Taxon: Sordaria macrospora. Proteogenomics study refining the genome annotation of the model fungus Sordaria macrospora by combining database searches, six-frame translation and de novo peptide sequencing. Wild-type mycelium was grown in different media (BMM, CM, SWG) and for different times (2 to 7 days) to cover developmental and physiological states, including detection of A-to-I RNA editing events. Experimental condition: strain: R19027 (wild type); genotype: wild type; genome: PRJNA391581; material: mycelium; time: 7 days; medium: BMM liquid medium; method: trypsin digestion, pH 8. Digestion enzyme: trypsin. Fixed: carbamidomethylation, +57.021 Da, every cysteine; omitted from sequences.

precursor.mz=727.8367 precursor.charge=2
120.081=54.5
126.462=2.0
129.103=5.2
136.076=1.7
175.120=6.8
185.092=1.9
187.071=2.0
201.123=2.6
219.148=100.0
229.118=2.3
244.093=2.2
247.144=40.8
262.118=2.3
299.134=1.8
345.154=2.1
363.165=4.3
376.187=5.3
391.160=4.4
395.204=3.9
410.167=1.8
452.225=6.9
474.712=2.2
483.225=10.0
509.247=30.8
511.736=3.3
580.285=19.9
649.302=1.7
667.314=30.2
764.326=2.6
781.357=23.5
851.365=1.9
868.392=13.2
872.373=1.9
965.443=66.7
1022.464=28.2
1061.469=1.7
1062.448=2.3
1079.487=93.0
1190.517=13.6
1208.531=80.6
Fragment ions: 120.081 [imm. F] | 136.076 [imm. Y] | 175.120 [y1] | 185.092 [internal PS] | 187.071 [internal EG] | 201.123 [internal VE-CO] | 219.148 [a2] | 229.118 [internal VE] | 244.093 [internal EGG] | 247.144 [b2] | 299.134 [internal PSN] | 376.187 [b3] | 395.204 [y3] | 452.225 [y4] | 474.712 [y10-NH3²⁺] | 483.225 [y10²⁺] | 509.247 [y5] | 511.736 [y11²⁺] | 580.285 [y6] | 649.302 [y7-H2O] | 667.314 [y7] | 764.326 [y8-NH3] | 781.357 [y8] | 851.365 [y9-NH3] | 868.392 [y9] | 965.443 [y10] | 1022.464 [y11] | 1061.469 [y12-H2O] | 1079.487 [y12] | 1190.517 [y13-H2O] | 1208.531 [y13]
Assignment: FVEGGPSNSAGGGYR (0.99)
PTMs: none | Monoisotopic mass: 1453.6586 Da | Bond coverage: 12 of 14 | Protein match: Arf-GAP domain-containing protein (SMACR_04786, A0A8S9A0T4) | Protein positions: 307-321 | Measured neutral mass: 1453.659 Da | Order not fixed by the main ion series: F1-V2, G13-Y14